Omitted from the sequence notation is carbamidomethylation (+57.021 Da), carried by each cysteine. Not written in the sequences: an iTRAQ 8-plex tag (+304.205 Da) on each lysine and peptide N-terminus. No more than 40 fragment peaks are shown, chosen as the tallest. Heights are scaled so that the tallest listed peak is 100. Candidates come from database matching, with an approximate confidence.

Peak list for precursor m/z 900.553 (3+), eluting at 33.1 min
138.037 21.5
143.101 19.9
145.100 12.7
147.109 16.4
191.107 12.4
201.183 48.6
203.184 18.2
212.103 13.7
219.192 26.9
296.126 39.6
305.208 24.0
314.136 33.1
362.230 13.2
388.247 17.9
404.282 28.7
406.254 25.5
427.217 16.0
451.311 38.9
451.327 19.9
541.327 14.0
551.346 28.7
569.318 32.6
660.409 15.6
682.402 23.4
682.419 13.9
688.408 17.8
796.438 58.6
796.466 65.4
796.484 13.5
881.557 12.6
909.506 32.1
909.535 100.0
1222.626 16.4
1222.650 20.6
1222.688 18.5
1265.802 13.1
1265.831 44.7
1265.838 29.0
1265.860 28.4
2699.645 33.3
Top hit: TYLNLPSEIVPATLKK
Chance of being right: 0.99
Also possible: -
Modifications: only the fixed ones | Elemental formula: C104[13C]21H211N28[15N]3O33 | Calculated monoisotopic mass: 2698.6401 Da | Share of listed intensity explained: 35% | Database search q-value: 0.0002 | Measured neutral mass: 2698.637 Da | Residues whose order the peaks leave open: P6-E8, I9-V10, P11-K15
Peak assignments:
305.208,intact tag
406.254,b1
427.217,LPSE internal
451.311,y1
541.327,a2
569.318,b2
682.402,b3
796.438,b4
909.535,b5
1222.650,b8
1265.838,y6

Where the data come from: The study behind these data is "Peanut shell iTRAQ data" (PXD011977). This sample is of Arachis hypogaea origin. The sample: run type: fraction series; material: shell; extract: high-pH reversed-phase peptide fraction; itraq channels: mixed treatment conditions. Cleaved with trypsin. Instrument for these spectra: TripleTOF 5600.